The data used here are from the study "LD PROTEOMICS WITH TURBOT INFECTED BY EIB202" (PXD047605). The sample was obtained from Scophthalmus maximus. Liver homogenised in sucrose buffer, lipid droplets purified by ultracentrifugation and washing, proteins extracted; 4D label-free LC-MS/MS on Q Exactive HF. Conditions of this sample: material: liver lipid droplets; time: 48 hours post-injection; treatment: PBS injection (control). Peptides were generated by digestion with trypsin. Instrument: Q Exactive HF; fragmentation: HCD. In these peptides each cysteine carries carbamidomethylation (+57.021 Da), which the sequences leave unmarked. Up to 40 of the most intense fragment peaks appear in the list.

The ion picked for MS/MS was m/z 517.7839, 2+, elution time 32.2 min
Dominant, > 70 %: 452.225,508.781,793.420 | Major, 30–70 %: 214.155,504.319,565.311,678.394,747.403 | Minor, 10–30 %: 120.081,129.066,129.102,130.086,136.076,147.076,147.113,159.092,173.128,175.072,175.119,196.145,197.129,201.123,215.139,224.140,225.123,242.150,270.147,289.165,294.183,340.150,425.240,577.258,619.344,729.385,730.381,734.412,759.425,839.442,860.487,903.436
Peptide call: QLDLIYNR, probability 99%
Modified residues: none
Chemical formula: C46H75N13O14
Matched intensity: 50%
Cleavages seen: 6 of 7
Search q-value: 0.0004
Order not shown by the fragments: Q1-L2
Fragment ions: {"175.119": "y1", "289.165": "y2", "452.225": "y3", "565.311": "y4", "678.394": "y5", "793.420": "y6", "242.150": "b2", "224.140": "b2-H2O", "225.123": "b2-NH3", "340.150": "b3-NH3", "729.385": "b6-NH3", "214.155": "a2", "508.781": "precursor-H2O^2", "136.076": "immonium Y"}
Another precursor seems to contribute: SSIQDPLFK/2 at m/z 517.78, with y1 147.113, b2 175.072, y2 294.183, y4 504.319, y5 619.344, y6 747.403, y7 860.487